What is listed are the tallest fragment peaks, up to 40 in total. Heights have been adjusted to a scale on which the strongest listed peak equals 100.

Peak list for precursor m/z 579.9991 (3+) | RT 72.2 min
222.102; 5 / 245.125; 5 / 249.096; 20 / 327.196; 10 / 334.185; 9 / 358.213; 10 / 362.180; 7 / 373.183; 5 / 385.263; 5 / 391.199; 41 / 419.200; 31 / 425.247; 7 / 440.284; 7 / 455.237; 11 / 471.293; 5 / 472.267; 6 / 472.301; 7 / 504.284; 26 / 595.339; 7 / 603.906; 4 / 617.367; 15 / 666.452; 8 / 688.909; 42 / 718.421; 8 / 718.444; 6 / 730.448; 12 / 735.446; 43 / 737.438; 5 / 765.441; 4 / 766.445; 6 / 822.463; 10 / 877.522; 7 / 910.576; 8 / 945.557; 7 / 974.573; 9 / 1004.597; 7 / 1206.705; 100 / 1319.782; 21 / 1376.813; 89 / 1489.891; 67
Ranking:
#1 [Gln->pyro-Glu]-QHLGIPFARPPVGPLR [probable, 90%]
Formula: C82H128N24O18
Precursor error: -4.8 ppm
Intensity explained: 68%
Protein: Carboxylic ester hydrolase (ces3, A0A8C9ZGY3)
Location: 53-68
Annotation:
- 245.13: internal PF
- 249.10: b2
- 334.19: a3
- 358.21: internal IPF
- 362.18: b3
- 419.20: b4
- 425.25: y4-NH3
- 472.27: internal PFAR
- 595.34: y11-NH3^2
- 688.91: y13^2
- 718.42: y7-NH3
- 735.45: y7
- 945.56: y9-NH3
- 1206.71: y11
- 1319.78: y12
- 1376.81: y13
- 1489.89: y14
Probable co-eluting peptide: SVPFIIIPM[Oxidation]K, charge 2, m/z 580.84; its peaks: y3 391.20, y4 504.28, y5 617.37, y6 730.45, y7 877.52, y8 974.57

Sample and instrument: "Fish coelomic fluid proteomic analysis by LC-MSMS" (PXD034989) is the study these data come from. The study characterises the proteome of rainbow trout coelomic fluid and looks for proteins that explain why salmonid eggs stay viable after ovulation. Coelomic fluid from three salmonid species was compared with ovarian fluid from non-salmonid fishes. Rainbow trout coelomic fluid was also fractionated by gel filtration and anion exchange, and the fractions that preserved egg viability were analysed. Proteins were subjected to digestion with trypsin. Data were collected on timsTOF Pro.